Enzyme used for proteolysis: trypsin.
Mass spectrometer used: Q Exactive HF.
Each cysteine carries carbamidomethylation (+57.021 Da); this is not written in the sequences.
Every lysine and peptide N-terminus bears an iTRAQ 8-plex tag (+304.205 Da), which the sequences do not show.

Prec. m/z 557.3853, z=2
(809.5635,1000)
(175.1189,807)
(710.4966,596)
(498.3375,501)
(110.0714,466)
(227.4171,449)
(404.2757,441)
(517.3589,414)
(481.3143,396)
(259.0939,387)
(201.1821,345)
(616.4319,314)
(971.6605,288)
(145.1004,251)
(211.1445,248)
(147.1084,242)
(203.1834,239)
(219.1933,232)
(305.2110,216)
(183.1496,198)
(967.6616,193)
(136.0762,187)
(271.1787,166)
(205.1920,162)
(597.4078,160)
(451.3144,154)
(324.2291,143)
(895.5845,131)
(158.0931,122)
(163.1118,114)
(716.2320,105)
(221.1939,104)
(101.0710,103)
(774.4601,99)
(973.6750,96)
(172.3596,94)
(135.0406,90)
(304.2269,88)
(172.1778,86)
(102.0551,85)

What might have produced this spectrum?
1. VLVPLLR | 90%

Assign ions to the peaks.
* 158.09 = y1-NH3
* 175.12 = y1
* 271.18 = y2-NH3
* 305.21 = tag ion
* 324.23 = int. PLL
* 404.28 = b1
* 481.31 = y4-NH3
* 498.34 = y4
* 517.36 = b2
* 597.41 = y5
* 616.43 = b3
* 710.50 = y6

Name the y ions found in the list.
y1, y4, y5 and y6.

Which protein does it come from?
Sulfotransferase (CHST7, A0A452FA91), residues 259 to 265; number of other genes with the same peptide: 2.

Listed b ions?
b1, b2 and b3.

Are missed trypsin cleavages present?
No site was missed.